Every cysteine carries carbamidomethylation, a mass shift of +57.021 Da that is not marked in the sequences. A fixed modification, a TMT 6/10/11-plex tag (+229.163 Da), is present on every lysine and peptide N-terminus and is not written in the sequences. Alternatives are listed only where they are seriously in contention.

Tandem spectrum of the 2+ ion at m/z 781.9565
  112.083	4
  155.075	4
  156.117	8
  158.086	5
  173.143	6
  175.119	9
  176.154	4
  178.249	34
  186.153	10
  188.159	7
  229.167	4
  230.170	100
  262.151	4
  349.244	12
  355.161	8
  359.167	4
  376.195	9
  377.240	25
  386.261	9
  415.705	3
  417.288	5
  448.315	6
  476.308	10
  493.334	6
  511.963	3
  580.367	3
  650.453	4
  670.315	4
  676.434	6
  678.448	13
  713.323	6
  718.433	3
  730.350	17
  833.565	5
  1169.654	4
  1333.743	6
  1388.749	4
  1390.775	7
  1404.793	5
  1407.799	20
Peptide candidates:
- FVKPGAENSR | 0.99
Modified residues: only the fixed ones
Elemental formula: C64[13C]8H117N17[15N]2O19
Calculated monoisotopic mass: 1561.8982 Da
Error: +0.1 ppm
Bonds covered: 6 of 9
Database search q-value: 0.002
Taxon: Homo sapiens
Residues whose order the peaks leave open: P4-E7
Matched peaks: y1 at 175.119; whole tag at 230.170; y2 at 262.151; a1 at 349.244; PGAE internal at 355.161; y3-NH3 at 359.167; y3 at 376.195; b1 at 377.240; a2 at 448.315; b2 at 476.308; y7-NH3 at 713.323; y7 at 730.350; b3 at 833.565; y9-NH3 at 1169.654

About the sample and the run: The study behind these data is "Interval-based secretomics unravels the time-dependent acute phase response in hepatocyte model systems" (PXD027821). The sample was prepared from Homo sapiens. Recorded for this sample: material: secretome (cell culture supernatant). Protease: trypsin. Data were collected on Q Exactive.